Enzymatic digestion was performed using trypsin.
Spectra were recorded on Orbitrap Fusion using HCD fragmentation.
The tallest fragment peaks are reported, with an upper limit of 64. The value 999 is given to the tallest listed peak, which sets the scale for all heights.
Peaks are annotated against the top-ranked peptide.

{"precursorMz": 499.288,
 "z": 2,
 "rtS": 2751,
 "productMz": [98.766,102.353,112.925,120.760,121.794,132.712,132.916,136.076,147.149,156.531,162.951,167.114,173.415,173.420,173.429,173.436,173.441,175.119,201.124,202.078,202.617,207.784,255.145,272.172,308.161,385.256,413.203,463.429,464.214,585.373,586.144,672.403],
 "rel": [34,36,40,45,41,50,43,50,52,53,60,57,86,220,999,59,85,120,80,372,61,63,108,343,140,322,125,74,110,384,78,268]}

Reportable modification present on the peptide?
Yes, it carries cyclisation to pyroglutamate on the N-terminus.

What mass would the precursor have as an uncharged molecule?
Multiplying (m/z − 1.00728) by 2 gives a neutral mass of 996.561 Da.

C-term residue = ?
R (arginine).

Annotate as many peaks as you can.
175.119	y1
255.145	y2-NH3
272.172	y2
308.161	b3-H2O
385.256	y3
413.203	b4
585.373	y5
672.403	y6

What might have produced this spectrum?
[-17.0265]-QTLSSLLPR
Match probability: 99%